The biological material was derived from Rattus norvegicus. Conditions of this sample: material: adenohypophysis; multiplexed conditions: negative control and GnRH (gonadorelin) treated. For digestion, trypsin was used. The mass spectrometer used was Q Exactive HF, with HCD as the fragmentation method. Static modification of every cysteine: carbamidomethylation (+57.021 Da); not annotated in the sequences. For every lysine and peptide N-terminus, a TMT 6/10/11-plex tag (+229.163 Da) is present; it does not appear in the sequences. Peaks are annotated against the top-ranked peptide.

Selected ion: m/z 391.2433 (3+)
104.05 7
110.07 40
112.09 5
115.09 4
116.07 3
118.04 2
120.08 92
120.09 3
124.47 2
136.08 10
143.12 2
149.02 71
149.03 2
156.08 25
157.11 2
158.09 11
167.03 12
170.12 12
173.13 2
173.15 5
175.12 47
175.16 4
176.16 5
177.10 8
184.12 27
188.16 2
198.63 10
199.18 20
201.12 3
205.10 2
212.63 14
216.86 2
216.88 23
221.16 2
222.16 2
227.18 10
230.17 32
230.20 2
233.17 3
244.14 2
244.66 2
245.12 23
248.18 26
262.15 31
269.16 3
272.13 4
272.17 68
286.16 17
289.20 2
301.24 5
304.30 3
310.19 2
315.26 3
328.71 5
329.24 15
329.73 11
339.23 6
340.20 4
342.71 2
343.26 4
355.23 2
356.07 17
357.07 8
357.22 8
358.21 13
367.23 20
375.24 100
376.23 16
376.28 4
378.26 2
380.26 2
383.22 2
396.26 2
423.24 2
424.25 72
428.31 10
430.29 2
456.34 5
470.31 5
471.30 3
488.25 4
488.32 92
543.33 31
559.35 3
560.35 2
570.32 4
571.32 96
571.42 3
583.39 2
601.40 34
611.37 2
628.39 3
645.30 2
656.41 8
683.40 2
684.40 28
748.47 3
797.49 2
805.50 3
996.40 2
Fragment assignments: 375.24 is y3; 571.32 is b3; 120.08 is imm. F; 488.32 is y4; 424.25 is b2; 175.12 is y1; 110.07 is imm. H; 601.40 is y5; 230.17 is whole tag; 543.33 is a3; 262.15 is y2; 684.40 is b4; 184.12 is b1++; 245.12 is y2-NH3; 367.23 is b1; 199.18 is internal LI-CO; 286.16 is b3++; 212.63 is b2++; 358.21 is y3-NH3; 158.09 is y1-NH3; 227.18 is internal LI; 357.22 is y3-H2O; 656.41 is a4; 177.10 is internal GF-CO; 339.23 is a1; 112.09 is imm. R-NH3; 470.31 is y4-H2O; 471.30 is y4-NH3; 805.50 is y7; 748.47 is y6; 396.26 is a2; 157.11 is y1-H2O; 583.39 is y5-H2O; 205.10 is internal GF; 244.14 is y2-H2O; 342.71 is b4++; 797.49 is b5; 244.66 is y4++
Ranked matches:
- HGFLILSR	very high, 99%
Intensity explained: 66% | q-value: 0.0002 | Observed mass: 1170.708 Da | Residues whose order the peaks leave open: none